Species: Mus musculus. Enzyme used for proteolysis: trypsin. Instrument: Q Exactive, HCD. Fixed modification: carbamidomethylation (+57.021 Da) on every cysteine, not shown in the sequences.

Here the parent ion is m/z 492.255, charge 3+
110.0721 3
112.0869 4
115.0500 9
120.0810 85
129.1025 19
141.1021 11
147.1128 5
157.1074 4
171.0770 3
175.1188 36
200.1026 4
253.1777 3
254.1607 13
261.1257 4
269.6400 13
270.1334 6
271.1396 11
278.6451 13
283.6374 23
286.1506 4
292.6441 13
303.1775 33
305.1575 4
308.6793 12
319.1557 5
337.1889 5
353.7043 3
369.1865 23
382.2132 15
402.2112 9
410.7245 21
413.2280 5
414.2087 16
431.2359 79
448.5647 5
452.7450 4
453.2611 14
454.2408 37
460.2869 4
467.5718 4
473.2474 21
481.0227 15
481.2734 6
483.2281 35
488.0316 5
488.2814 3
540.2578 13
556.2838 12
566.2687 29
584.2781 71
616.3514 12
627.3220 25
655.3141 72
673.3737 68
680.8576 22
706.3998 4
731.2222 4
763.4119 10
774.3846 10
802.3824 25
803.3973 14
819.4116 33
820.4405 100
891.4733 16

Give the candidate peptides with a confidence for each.
RPDNTAFK[+114.0429]QQR [99%]

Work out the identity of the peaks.
175.1188 = y1+, 303.1775 = y2+, 431.2359 = y3+, 673.3737 = y4+, 337.1889 = y4++, 820.4405 = y5+, 410.7245 = y5++, 891.4733 = y6+, 254.1607 = b2+, 369.1865 = b3+, 483.2281 = b4+, 584.2781 = b5+, 292.6441 = b5++, 655.3141 = b6+, 802.3824 = b7+, 157.1074 = y1-H2O+, 286.1506 = y2-NH3+, 413.2280 = y3-H2O+, 414.2087 = y3-NH3+, 402.2112 = y5-NH3++, 566.2687 = b5-H2O+, 283.6374 = b5-H2O++, 319.1557 = b6-H2O++, 556.2838 = a5+, 627.3220 = a6+, 774.3846 = a7+, 112.0869 = imm(R-NH3), 120.0810 = imm(F)

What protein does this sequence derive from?
Cell cycle control protein 50A (Tmem30a, Q8VEK0), residues 27 to 37.

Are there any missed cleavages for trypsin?
Missed sites: 0.